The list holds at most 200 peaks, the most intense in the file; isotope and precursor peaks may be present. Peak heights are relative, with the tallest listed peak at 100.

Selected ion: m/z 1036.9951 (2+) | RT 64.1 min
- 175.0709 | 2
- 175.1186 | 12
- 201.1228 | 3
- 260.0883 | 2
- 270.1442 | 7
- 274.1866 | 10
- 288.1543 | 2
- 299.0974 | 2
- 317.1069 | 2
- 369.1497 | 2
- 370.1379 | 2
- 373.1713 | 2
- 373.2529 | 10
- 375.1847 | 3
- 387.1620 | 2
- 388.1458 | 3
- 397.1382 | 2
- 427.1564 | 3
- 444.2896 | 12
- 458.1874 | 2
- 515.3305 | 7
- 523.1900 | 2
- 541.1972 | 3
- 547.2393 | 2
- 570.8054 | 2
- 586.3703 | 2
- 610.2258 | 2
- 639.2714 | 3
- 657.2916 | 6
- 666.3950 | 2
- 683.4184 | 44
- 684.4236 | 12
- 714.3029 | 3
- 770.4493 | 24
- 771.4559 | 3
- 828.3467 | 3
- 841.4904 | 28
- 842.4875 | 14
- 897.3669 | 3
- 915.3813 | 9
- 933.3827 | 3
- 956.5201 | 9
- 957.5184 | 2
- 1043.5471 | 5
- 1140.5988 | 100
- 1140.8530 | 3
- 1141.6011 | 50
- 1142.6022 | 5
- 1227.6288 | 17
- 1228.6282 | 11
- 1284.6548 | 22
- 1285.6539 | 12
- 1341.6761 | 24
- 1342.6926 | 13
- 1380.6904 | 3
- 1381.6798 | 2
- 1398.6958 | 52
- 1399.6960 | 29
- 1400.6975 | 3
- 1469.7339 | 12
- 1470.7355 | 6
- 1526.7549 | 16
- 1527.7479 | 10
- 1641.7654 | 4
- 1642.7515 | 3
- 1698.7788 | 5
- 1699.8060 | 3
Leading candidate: SSLSGDGAGGGSPSDASPAAAVVR (99%)
Modified residues: none
Formula: C83H137N27O35
Backbone bonds with an ion: 22 of 23
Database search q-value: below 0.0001
Protein: Uncharacterized protein (CHLRE_07g326100v5, A8IHS0)
Neutral mass: 2071.976 Da
Residues the ladder does not order: none
Assigned peaks: 175.07 b2, 175.12 y1, 201.12 int SL, 260.09 int SGD, 270.14 b3-H2O, 274.19 y2, 288.15 b3, 317.11 int SGDG, 373.17 int LSGD, 373.25 y3, 375.18 b4, 444.29 y4, 458.19 int PSDAS, 515.33 y5, 547.24 b6, 570.81 y12++, 586.37 y6, 657.29 b8-H2O, 666.40 y7-NH3, 683.42 y7, 684.42 y7 iso1, 714.30 b9-H2O, 770.45 y8, 771.46 y8 iso1, 828.35 b11-H2O, 841.49 y9, 842.49 y9 iso1, 915.38 b12-H2O, 933.38 b12, 956.52 y10, 957.52 y10 iso1, 1043.55 y11, 1140.60 y12, 1141.60 y12 iso1, 1142.60 y12 iso2, 1227.63 y13, 1228.63 y13 iso1, 1284.65 y14, 1285.65 y14 iso1, 1341.68 y15, 1380.69 y16-H2O, 1398.70 y16, 1399.70 y16 iso1, 1400.70 y16 iso2, 1469.73 y17, 1470.74 y17 iso1, 1526.75 y18, 1527.75 y18 iso1, 1641.77 y19, 1698.78 y20

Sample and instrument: Organism(s): Chlamydomonas reinhardtii. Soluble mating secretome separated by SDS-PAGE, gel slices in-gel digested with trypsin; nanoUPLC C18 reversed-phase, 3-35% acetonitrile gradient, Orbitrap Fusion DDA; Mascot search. Conditions of this sample: material: soluble secretome of mating gametes; extract: SDS-PAGE gel slice, tryptic digest. Proteins were proteolysed with trypsin. Spectra from Orbitrap Fusion.